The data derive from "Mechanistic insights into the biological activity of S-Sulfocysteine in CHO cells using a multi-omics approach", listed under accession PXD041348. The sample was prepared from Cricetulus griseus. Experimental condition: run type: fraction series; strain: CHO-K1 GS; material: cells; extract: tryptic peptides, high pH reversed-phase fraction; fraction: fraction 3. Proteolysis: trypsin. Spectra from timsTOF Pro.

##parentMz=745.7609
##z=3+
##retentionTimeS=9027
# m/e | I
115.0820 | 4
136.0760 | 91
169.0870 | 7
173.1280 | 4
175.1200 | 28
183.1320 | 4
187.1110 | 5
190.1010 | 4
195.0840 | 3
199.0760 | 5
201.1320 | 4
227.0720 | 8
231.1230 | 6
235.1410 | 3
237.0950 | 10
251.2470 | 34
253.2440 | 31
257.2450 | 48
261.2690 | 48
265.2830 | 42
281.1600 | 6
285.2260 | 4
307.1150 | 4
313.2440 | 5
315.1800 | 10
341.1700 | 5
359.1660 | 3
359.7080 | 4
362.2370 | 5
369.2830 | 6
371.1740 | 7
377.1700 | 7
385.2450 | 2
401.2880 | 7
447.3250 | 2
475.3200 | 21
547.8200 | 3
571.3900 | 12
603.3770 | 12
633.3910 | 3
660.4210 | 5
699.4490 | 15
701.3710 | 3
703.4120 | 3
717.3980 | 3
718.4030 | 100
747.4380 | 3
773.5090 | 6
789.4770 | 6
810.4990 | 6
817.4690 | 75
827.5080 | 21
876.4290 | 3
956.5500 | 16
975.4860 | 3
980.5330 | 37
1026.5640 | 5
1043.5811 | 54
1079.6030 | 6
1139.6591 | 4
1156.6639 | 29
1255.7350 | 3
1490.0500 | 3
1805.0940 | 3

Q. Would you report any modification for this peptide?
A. Yes. To report: a TMTpro tag on the N-terminus.

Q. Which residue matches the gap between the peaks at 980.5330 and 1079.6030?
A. The gap equals 99.0700 and corresponds to valine (V), which has a residue mass of 99.0684.

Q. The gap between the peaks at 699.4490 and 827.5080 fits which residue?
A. The spacing comes out at 128.0590. That corresponds to glutamine (Q), residue mass 128.0586.

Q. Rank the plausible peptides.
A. [+304.2071]-GIQDVYVLSEQQGLLLR (0.99)

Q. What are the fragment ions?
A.
immonium Y	136.08
y1	175.12
b1	362.24
y3	401.29
a2	447.33
b2	475.32
y5	571.39
b3	603.38
y6	699.45
b4-NH3	701.37
b4	718.40
a5	789.48
b5	817.47
y7	827.51
y8	956.55
b6	980.53
y9-NH3	1026.56
y9	1043.58
b7	1079.60
y10	1156.66
y11	1255.74

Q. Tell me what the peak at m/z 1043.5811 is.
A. The ion at m/z 1043.5811 is y9, corresponding to the last 9 residues (SEQQGLLLR), charge 1+.

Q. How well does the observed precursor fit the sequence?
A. m/z calculated: 745.7605. Resulting error: +0.6 ppm.

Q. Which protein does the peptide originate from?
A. Major vault protein (Mvp, A0A9J7JHQ7), residues 319 to 335; number of other genes with the same peptide: 2.

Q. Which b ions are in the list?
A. b1, b2, b3, b4, b5, b6 and b7.